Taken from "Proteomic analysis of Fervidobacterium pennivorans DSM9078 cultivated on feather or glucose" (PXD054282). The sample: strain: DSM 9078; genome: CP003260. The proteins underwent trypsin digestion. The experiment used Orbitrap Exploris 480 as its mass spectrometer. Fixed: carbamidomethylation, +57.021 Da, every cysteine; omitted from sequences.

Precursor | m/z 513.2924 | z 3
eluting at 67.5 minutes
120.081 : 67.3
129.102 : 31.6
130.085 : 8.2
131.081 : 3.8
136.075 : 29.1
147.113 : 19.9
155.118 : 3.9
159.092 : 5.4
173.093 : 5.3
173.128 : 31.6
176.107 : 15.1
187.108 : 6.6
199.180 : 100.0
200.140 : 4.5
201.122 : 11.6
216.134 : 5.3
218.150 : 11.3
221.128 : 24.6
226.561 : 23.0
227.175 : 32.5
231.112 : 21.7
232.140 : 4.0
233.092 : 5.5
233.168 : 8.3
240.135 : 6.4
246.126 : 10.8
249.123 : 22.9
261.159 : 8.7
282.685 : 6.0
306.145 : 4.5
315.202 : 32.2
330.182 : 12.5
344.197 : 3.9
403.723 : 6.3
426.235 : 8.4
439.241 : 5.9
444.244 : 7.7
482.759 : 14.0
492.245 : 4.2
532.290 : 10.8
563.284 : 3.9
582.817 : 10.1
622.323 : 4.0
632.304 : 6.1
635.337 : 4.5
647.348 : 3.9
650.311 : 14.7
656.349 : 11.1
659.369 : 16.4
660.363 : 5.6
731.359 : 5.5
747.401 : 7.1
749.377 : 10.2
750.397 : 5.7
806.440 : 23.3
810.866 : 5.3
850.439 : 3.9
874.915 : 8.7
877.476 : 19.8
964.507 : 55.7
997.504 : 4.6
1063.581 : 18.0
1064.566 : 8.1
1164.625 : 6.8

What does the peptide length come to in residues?
It has 14 residues.

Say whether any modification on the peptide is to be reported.
No, there is none to report.

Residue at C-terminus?
Lysine, K.

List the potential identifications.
{"LLFTVSAFSKEPAK": "99%"}

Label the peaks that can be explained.
imm(F) (120.081), y1-18 (129.102), y1-17 (130.085), y1 (147.113), int(VS) (187.108), a2 (199.180), y2-18 (200.140), y2-17 (201.122), int(SK) (216.134), y2 (218.150), int(FT-28) (221.128), b2 (227.175), int(FT-18) (231.112), int(FT) (249.123), int(LF) (261.159), int(SAF) (306.145), y3 (315.202), y7^2 (403.723), y4-18 (426.235), y8^2 (439.241), y4 (444.244), y9^2 (482.759), int(FSKE) (492.245), y10^2 (532.290), y11^2 (582.817), y12-18^2 (647.348), y12^2 (656.349), y6 (659.369), y7 (806.440), y8 (877.476), y9 (964.507), y10 (1063.581), y11 (1164.625)

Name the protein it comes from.
Fe-S oxidoreductase (Ferpe_0414, H9UAL1), residues 33 to 46.